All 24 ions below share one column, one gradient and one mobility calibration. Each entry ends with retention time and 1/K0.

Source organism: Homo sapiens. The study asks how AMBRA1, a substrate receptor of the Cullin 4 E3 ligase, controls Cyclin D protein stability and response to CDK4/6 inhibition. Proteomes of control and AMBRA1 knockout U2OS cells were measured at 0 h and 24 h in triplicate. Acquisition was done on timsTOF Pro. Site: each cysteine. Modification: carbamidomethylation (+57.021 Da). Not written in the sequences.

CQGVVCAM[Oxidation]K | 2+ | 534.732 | 1.5 min | 0.859
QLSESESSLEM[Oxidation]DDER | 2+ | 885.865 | 10.5 min | 1.074
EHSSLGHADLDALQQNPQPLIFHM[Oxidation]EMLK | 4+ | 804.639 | 24.1 min | 1.028
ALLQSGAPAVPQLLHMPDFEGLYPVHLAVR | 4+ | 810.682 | 36.0 min | 1.049
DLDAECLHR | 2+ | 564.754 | 9.2 min | 0.891
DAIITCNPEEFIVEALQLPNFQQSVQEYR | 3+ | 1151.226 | 43.3 min | 1.135
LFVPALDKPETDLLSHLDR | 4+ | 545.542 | 28.4 min | 0.861
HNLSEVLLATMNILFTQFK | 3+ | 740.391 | 47.0 min | 1.034
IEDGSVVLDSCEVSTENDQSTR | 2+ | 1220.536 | 16.9 min | 1.239
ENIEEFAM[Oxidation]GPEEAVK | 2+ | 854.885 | 19.5 min | 1.069
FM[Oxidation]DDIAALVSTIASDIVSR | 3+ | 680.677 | 45.9 min | 1.000
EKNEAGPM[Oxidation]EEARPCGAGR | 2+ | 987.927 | 13.5 min | 1.133
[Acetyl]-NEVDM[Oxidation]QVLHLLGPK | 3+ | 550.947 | 21.7 min | 0.870
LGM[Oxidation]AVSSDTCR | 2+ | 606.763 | 5.2 min | 0.935
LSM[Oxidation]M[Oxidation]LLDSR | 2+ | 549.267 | 12.4 min | 0.888
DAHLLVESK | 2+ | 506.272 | 8.6 min | 0.863
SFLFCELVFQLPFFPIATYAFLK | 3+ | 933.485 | 47.1 min | 1.046
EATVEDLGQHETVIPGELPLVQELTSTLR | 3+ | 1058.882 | 37.9 min | 1.103
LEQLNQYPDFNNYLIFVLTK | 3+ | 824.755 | 38.7 min | 0.958
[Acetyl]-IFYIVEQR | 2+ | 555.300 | 8.6 min | 0.928
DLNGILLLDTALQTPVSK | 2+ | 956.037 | 36.0 min | 1.184
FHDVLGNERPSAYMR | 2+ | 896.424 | 15.4 min | 1.127
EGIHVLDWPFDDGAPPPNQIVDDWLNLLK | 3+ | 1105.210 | 45.5 min | 1.094
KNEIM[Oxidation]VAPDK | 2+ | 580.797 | 5.3 min | 0.881